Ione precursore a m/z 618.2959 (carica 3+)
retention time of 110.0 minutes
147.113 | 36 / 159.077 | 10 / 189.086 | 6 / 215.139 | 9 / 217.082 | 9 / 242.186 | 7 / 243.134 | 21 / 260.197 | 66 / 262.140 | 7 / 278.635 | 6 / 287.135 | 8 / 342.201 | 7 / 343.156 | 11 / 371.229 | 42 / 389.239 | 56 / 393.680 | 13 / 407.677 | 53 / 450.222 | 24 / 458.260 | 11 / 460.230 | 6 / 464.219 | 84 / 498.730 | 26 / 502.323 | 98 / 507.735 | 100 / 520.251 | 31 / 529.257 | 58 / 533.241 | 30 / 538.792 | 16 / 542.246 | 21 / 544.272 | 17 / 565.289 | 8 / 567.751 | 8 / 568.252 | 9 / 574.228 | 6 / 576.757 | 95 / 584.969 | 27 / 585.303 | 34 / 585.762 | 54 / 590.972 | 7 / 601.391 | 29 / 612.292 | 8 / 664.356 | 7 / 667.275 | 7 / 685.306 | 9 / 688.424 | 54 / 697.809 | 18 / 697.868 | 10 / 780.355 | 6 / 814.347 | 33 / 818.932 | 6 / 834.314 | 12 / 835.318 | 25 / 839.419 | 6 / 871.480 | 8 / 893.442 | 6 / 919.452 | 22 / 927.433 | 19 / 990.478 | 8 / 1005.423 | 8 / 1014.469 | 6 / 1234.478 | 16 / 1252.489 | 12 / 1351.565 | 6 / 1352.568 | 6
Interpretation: HFRDEELSC(triox)SVLELK, high, 90%
Modified residues: trioxidation on C9
Molecular formula: C78H125N21O29S
Calculated mass: 1851.8673 Da
Bond coverage: 11 of 14
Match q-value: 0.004
Order taken from the database: H1-D4
What each peak is: 147.113 y1, 260.197 y2, 389.239 y3, 502.323 y4, 601.391 y5, 688.424 y6, 839.419 y7, 278.635 b4++, 685.306 b5, 343.156 b5++, 814.347 b6, 407.677 b6++, 927.433 b7, 464.219 b7++, 1014.469 b8, 507.735 b8++, 1252.489 b10, 1351.565 b11, 242.186 y2-H2O, 371.229 y3-H2O, 498.730 b8-H2O++, 574.228 b9-H2O++, 1234.478 b10-H2O, 667.275 b11-H2O++, 612.292 precursor-H2O+++, 215.139 int EL-CO, 243.134 int EL, 342.201 int VLE, 1352.568 b11 iso1

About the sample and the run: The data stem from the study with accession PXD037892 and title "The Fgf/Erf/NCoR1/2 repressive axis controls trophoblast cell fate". Sample from Mus musculus. Recorded for this sample: strain: TSGFP trophoblast stem cell line; material: trophoblast stem cells; genotype: Tbl1x-3xFlag overexpression; treatment: PD0325901; dose: 3 µM; extract: anti-FLAG co-immunoprecipitation of nuclear extract, on-bead digest; method: Orbitrap Fusion Lumos. The proteins were cleaved with trypsin. Ions fragmented via HCD.